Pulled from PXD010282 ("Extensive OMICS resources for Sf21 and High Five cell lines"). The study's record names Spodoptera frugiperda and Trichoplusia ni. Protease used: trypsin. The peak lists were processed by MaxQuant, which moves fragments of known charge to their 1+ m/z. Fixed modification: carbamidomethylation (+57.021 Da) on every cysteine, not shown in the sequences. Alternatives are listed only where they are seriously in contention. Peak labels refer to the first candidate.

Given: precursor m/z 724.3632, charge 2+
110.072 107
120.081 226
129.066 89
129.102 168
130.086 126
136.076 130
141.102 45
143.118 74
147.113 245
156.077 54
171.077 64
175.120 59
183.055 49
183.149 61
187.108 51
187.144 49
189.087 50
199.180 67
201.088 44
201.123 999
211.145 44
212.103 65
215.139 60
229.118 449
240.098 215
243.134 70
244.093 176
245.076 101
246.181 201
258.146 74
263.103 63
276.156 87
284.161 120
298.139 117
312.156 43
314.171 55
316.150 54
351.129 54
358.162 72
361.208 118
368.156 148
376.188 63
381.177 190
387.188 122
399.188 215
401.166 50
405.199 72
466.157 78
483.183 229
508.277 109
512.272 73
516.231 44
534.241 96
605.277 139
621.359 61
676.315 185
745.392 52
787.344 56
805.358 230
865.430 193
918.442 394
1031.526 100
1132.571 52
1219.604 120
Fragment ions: 201.123: a2; 229.118: b2; 918.442: y8; 147.113: y1; 805.358: y7; 399.188: b4-H2O; 676.315: y6; 129.102: y1-H2O; 605.277: y5; 130.086: y1-NH3; 387.188: y3-H2O; 1219.604: y11; 298.139: b3-H2O; 1031.526: y9; 534.241: y4; 276.156: y2; 258.146: y2-H2O; 512.272: b5-H2O; 405.199: y3; 243.134: int. IE; 171.077: int. ST-H2O; 215.139: int. TI; 787.344: y7-H2O; 314.171: int. IEA; 316.150: b3; 1132.571: y10; 401.166: int. EAAE; 189.087: int. ST; 187.144: int. TI-CO; 201.088: int. EA; 516.231: y4-H2O
Ranking:
  DISTIIEAAEEEK (prob. 99%)
Mods: none; Formula: C61H102N14O26; Bonds covered: 11 of 12; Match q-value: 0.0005; Measured neutral mass: 1446.712 Da; Order not shown by the fragments: D1-I2